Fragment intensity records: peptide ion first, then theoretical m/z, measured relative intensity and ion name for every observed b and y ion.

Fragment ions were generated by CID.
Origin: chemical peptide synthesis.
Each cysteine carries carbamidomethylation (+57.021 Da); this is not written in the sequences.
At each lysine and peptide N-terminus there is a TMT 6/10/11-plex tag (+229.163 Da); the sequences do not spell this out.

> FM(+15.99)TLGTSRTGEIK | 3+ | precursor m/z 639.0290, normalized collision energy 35
[489.360]=0.01 = y2, [618.402]=1.00 = y3, [713.864]=0.01 = b11^2, [738.406]=0.01 = b4

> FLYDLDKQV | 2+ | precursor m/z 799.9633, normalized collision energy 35
[377.239]=0.23 = b1, [490.323]=0.20 = b2, [603.403]=1.00 = y3, [653.386]=0.13 = b3, [677.395]=0.36 = b7^2
[718.430]=0.13 = y4, [741.424]=0.67 = b8^2, [768.413]=0.82 = b4, [831.514]=0.66 = y5, [881.497]=0.09 = b5
[946.541]=0.18 = y6, [996.524]=0.94 = b6, [1109.604]=0.29 = y7, [1222.688]=0.22 = y8, [1353.782]=0.01 = b7

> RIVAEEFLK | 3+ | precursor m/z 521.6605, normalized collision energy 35
[188.642]=0.01 = y1^2, [193.639]=0.04 = b1^2, [245.184]=0.02 = y2^2, [250.181]=0.02 = b2^2, [299.716]=0.08 = b3^2
[318.718]=0.03 = y3^2, [335.234]=0.13 = b4^2, [376.276]=1.00 = y1, [383.239]=0.01 = y4^2, [386.271]=0.25 = b1
[399.755]=0.68 = b5^2, [447.760]=0.08 = y5^2, [464.277]=0.88 = b6^2, [483.279]=0.04 = y6^2, [489.360]=0.87 = y2
[499.355]=0.19 = b2, [532.813]=0.04 = y7^2, [537.811]=0.41 = b7^2, [594.353]=0.37 = b8^2, [598.424]=0.03 = b3
[636.428]=0.58 = y3, [669.461]=0.04 = b4, [765.471]=0.25 = y4, [798.503]=0.11 = b5, [894.513]=0.04 = y5
[927.546]=0.14 = b6, [965.551]=0.02 = y6, [1074.615]=0.07 = b7, [1187.699]=0.03 = b8